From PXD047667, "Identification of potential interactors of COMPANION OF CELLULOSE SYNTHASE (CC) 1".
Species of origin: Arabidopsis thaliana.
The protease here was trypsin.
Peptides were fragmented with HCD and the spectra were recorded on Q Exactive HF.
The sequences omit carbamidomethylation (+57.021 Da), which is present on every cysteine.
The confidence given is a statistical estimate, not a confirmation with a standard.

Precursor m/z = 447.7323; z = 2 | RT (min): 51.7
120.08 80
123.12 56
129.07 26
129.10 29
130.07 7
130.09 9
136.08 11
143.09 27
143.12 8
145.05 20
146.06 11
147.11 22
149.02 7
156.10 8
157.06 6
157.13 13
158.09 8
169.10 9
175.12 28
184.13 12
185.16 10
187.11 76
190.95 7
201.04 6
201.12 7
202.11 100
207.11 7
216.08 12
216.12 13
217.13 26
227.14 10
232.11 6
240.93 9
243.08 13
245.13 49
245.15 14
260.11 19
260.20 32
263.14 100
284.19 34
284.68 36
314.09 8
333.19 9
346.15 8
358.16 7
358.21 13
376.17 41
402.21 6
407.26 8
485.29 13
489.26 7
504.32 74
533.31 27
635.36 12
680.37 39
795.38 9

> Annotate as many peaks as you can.
y_1 +K at 147.11, y_2 +L at 260.20, y_3 +F at 407.26, y_4 +P at 504.32, y_5 +M at 635.36, y_6 +C at 795.38, b_2 +VC at 260.11, y_1-H2O at 129.10, y_1-NH3 at 130.09, a_2 at 232.11, PFL internal at 358.21, MPF internal at 376.17, MPFL internal at 489.26, immonium F at 120.08

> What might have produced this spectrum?
VCMPFLK
Est. probability: 0.99